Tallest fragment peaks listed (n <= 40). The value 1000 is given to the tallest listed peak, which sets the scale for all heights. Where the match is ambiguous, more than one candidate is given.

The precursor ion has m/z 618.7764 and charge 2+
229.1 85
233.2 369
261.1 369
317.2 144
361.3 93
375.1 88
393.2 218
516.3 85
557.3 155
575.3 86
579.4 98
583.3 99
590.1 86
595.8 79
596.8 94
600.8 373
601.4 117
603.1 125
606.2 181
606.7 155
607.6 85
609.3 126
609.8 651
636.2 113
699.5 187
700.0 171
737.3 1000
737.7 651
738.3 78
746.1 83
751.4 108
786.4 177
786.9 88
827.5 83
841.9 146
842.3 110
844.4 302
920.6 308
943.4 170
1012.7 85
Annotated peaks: 229.1 is b2, 375.1 is y4-18, 393.2 is y4, 579.4 is y5, 583.3 is b5-18, 601.4 is b5, 609.8 is precursor-18^2, 636.2 is y6, 751.4 is y7, 844.4 is b7, 943.4 is b8
Peptide call: VEWADGWVSTS (prob. 99%)
PTMs: none
Calculated monoisotopic mass: 1235.5459 Da
Mass error: -6.2 ppm
Bonds covered: 6 of 10
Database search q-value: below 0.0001
Protein: DNA topoisomerase (AB1Y20_002633, A0AB34JB64)
Position in protein: 1207-1217
Protein's organism: Prymnesium parvum

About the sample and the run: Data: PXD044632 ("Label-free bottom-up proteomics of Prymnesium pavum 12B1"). Sample species: Prymnesium parvum. Recorded for this sample: strain: 12B1; material: lyophilized cell pellet; extract: tryptic peptides (urea/SDS lysate). Digestion enzyme: trypsin. Peptides were fragmented with CID and the spectra were recorded on Orbitrap Fusion. Fragments were measured at unit resolution, so match them within 0.5 m/z.